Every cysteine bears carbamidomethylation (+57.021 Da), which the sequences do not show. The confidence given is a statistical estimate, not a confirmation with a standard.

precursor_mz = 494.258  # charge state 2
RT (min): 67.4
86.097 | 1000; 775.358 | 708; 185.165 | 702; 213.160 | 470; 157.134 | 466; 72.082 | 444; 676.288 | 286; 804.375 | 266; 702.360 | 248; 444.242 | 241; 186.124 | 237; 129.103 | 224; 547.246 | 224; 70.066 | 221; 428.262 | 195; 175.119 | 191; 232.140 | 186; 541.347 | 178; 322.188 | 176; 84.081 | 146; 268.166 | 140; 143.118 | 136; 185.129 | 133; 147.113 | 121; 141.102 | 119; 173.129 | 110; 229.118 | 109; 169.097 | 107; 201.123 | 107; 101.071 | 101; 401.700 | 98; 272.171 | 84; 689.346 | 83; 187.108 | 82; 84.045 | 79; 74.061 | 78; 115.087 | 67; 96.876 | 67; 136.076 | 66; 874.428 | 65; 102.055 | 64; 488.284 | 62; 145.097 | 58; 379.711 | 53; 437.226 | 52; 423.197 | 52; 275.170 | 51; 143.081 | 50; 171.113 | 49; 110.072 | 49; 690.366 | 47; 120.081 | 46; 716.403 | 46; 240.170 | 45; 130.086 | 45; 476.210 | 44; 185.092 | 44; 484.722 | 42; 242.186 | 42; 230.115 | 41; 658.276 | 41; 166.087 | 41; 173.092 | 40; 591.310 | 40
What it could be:
1) IVVEAEDGR	0.99
Modified residues: none; Molecular formula: C41H70N12O16; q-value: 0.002; Neutral mass: 986.501 Da; Specificity: one end was not made by the enzyme; Order taken from the database: E6-D7
Labelled peaks: 175.119 y1; 232.140 y2; 476.210 y4; 547.246 y5; 676.288 y6; 775.358 y7; 874.428 y8; 213.160 b2; 658.276 y6-H2O; 185.165 a2; 201.123 int(VE-CO); 229.118 int(VE); 72.082 V immonium; 84.045 E-H2O immonium; 86.097 L/I immonium; 102.055 E immonium

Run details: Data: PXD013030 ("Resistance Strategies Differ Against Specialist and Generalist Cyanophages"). Sample details: organism: Synechococcus; treatment: cyanophage infection. Proteins were proteolysed with trypsin. Tandem mass spectra were obtained on Q Exactive by means of HCD fragmentation.